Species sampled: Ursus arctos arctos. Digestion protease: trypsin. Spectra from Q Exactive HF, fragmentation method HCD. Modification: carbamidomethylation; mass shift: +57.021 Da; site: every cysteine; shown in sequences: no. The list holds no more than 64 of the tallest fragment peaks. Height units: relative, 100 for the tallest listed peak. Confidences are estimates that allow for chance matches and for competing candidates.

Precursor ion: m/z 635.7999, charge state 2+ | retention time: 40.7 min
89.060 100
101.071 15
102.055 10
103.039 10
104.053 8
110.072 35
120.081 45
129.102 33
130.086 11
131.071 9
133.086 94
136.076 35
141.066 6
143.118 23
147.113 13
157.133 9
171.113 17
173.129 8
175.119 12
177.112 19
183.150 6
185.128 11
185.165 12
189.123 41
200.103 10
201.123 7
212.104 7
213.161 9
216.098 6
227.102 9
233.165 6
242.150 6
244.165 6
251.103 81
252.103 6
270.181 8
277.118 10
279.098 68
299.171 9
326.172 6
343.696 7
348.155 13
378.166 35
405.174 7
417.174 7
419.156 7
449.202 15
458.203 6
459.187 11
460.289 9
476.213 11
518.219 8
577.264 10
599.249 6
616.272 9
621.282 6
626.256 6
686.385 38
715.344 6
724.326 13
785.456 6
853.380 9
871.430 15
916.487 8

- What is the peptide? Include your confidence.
  DYVAQFEASALG (99%)

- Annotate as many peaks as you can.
  * 101.071 = imm(Q)
* 102.055 = imm(E)
* 120.081 = imm(F)
* 136.076 = imm(Y)
* 171.113 = y2-18
* 189.123 = y2
* 242.150 = y3-18
* 251.103 = a2
* 279.098 = b2
* 299.171 = internal VAQ
* 348.155 = internal FEA
* 378.166 = b3
* 449.202 = b4
* 476.213 = internal AQFE
* 577.264 = b5
* 724.326 = b6
* 853.380 = b7

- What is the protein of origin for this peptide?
  Apolipoprotein A-I (APOA1, P15497, Bos taurus), residues 51 to 62; number of other genes with the same peptide: 2.

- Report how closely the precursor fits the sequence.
  We calculate m/z 635.8011, so the error is -2.0 ppm.

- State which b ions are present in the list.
  b2, b3, b4, b5, b6 and b7.